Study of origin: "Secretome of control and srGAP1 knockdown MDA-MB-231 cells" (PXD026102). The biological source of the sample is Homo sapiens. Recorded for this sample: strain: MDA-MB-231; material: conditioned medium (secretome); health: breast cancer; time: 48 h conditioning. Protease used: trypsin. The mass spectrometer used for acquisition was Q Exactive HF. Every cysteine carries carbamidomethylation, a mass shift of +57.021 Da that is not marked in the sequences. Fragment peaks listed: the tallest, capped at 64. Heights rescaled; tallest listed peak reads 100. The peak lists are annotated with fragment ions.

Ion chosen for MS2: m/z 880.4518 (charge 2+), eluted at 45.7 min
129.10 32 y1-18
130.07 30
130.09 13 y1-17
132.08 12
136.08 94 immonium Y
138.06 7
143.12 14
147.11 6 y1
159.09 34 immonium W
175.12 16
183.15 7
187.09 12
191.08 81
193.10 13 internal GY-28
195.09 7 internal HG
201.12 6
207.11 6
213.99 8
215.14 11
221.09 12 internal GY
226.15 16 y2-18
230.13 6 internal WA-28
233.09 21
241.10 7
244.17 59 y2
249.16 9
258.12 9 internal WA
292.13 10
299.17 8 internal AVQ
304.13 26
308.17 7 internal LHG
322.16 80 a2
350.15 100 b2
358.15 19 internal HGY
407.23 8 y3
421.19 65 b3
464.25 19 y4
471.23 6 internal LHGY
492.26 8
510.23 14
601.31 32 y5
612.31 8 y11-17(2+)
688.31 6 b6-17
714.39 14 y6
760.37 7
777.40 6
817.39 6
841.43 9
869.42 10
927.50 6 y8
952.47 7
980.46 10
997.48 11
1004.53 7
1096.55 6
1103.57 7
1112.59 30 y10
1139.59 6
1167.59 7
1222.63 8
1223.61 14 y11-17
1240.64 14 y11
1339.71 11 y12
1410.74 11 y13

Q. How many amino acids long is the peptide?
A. 15 amino acid residues.

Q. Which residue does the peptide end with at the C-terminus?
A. Lysine, K.

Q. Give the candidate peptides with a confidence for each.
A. YWAVQGQNVLHGYPK (prob. 99%)

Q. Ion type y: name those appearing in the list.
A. y1, y2, y3, y4, y5, y6, y8, y10, y11, y12 and y13.

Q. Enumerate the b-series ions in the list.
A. b2 and b3.

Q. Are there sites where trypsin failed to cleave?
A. None present.